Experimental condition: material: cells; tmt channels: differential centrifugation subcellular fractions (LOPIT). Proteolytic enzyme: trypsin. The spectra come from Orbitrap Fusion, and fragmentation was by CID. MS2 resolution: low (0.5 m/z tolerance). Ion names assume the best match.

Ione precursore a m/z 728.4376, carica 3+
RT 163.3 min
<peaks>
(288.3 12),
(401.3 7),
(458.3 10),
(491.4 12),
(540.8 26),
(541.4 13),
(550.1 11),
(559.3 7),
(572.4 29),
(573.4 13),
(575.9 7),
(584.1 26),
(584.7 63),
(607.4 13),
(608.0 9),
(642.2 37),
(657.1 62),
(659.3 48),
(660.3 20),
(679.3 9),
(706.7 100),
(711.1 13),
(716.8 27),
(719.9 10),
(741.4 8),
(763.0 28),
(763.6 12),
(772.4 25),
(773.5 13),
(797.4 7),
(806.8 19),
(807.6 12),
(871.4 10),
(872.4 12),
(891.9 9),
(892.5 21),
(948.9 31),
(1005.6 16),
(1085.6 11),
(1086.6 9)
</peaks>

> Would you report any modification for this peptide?
Yes, a TMT 6/10/11-plex tag on the N-terminus.

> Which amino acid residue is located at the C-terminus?
R = arginine.

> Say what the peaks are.
y2 288.3
y3 401.3
y4 458.3
b9-H2O²⁺ 540.8
b9²⁺ 550.1
y5 572.4
y5 isotope 573.4
b10²⁺ 607.4
b11²⁺ 657.1
y6 659.3
y6 isotope 660.3
b12²⁺ 706.7
b13²⁺ 763.0
y7 772.4
y7 isotope 773.5
b14²⁺ 806.8
y16²⁺ 807.6
y8 or y17²⁺ 871.4
b16²⁺ 892.5
b17²⁺ 948.9
y10 1085.6
y10 isotope 1086.6

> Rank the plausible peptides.
(tmt)-VIQGLGTTVDVVLSNGILR
Estimated probability: 99%

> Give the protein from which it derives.
Eukaryotic translation initiation factor 5B (PAPYR_201, A0ABQ8UV46), residues 647 to 665.

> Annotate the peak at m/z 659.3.
The signal at m/z 659.3 is annotated y6: the last 6 residues (SNGILR), charge 1+.

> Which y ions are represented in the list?
y2, y3, y4, y5, y6, y7, y10 and y16.

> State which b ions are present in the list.
b9, b10, b11, b12, b13, b14, b16 and b17.